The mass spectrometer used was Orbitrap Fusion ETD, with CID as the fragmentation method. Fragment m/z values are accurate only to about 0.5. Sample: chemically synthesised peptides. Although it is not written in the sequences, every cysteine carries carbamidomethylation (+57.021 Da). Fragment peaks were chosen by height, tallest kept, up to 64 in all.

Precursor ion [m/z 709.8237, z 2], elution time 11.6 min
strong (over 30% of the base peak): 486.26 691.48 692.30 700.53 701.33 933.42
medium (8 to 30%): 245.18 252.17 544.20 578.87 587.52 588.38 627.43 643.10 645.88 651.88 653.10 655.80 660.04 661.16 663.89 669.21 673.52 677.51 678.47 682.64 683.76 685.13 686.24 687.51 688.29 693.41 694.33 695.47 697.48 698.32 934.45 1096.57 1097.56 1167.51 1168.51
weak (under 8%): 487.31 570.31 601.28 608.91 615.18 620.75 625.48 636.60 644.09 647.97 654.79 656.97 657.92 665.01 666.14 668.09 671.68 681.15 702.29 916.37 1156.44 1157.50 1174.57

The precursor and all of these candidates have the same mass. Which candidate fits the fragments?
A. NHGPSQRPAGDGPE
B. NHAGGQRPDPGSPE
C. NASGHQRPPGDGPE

The peptide is NHAGGQRPDPGSPE (B).

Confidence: almost certain, 99%
Peak labels:
y2 245.18
b2 252.17
y5 486.26
y5+i 487.31
y6 601.28
y13^2 653.10
y7 698.32
p-H2O^2 700.53
b9-NH3 916.37
b9 933.42
b9+i 934.45
y11 1096.57
b12-H2O 1156.44
y12 1167.51
y12+i 1168.51
b12 1174.57